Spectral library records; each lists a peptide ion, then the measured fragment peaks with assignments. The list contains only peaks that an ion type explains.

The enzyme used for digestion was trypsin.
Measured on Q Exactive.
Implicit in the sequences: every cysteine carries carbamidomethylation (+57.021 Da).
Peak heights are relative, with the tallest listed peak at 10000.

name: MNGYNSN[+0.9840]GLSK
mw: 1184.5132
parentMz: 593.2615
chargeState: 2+
ions:
- [229.065, 1321, "b2-NH3"]
- [234.145, 7265, "y2"]
- [258.144, 2067, "internal GLS"]
- [303.114, 2317, "b3"]
- [404.253, 10000, "y4"]
- [519.280, 7271, "y5"]
- [606.312, 6587, "y6"]
- [702.343, 2020, "y7-H2O"]
- [703.325, 2460, "y7-NH3"]
- [720.356, 8924, "y7"]
- [940.439, 8508, "y9"]
- [1054.481, 3276, "y10"]
How sure: 99%